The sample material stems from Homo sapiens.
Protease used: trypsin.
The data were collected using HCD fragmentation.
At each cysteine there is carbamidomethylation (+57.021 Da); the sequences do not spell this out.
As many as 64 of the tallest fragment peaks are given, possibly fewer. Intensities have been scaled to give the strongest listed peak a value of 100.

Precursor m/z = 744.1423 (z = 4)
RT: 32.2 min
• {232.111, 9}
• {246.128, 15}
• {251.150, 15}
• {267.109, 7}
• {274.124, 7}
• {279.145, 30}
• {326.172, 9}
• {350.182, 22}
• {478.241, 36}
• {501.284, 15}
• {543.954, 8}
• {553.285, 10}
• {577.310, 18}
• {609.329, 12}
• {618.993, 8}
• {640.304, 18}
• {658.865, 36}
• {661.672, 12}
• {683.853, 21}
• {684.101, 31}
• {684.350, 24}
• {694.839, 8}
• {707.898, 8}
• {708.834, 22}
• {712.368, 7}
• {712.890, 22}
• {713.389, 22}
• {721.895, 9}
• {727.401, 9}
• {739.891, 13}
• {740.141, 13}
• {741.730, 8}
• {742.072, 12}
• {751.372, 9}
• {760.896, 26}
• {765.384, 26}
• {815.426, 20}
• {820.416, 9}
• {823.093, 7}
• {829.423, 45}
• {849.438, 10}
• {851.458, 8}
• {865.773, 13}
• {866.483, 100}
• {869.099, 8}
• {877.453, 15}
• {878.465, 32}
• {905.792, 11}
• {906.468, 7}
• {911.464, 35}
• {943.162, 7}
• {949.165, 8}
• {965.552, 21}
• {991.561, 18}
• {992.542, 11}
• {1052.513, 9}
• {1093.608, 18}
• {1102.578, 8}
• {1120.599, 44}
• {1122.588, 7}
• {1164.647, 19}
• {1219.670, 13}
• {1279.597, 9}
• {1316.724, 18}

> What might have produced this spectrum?
  KIHENEKRLEAGDHPVELLARDFEK | 99%

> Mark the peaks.
765.38: y6; 878.47: y7; 991.56: y8; 1120.60: y9; 1219.67: y10; 1316.72: y11; 658.87: y11(2+); 727.40: y12(2+); 741.73: y19(3+); 865.77: y22(3+); 911.46: y23(3+); 683.85: y23(4+); 949.17: y24(3+); 751.37: b6; 760.90: b13(2+); 829.42: b14(2+); 553.29: b14(3+); 661.67: b17(3+); 943.16: b24(3+); 1102.58: y9-18; 820.42: b14-18(2+); 739.89: precursor-17(4+); 326.17: PVE internal; 684.10: y23(4+) M+1; 684.35: y23(4+) M+2; 740.14: precursor-17(4+) M+1